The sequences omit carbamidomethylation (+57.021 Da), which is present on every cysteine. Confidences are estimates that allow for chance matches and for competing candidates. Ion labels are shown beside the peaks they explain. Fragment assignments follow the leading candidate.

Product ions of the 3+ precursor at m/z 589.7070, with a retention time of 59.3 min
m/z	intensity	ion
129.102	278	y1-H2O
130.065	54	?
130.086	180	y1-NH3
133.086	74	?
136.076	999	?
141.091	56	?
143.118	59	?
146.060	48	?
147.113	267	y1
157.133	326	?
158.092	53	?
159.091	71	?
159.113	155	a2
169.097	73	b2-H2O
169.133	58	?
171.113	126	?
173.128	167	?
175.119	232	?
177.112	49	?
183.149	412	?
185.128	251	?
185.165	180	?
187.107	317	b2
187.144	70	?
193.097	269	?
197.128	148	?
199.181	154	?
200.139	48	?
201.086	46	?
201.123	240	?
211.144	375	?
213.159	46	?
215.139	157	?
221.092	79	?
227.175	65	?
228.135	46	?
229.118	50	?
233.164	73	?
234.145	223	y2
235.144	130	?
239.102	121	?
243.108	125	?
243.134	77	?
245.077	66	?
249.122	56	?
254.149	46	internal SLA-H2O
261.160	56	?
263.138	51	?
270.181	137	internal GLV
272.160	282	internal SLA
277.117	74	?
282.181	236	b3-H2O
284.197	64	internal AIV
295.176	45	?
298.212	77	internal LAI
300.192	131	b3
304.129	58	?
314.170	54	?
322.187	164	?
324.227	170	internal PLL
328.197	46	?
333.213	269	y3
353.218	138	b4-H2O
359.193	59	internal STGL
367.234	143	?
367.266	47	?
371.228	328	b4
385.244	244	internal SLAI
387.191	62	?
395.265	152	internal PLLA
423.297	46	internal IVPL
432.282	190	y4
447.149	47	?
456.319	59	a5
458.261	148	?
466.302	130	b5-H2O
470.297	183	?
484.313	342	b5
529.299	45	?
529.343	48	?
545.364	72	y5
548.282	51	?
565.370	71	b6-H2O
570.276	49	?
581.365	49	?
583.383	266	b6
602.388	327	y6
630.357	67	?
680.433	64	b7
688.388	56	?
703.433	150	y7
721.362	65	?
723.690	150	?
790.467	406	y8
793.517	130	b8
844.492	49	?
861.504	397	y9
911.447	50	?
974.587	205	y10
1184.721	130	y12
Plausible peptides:
1. VSLAIVPLLASTGLVVSK (almost certain, 99%)
Formula: C82H147N19O23 | Explained intensity: 48% | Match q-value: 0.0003 | Source protein: thymidine phosphorylase (pdp, B5Y8P2) | Position in protein: 91-108 | Precursor neutral mass: 1766.099 Da | Residues the ladder does not order: V1-S2

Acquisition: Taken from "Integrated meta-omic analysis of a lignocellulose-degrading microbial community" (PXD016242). Conditions of this sample: organism: SEM1b microbial consortium (Ruminiclostridium thermocellum, Coprothermobacter proteolyticus, Methanothermobacter thermautotrophicus and others); material: cells from culture; medium: spruce cellulose medium; time: 13 h. Proteolysis: trypsin. Fragmentation was carried out by HCD, with Q Exactive as the instrument.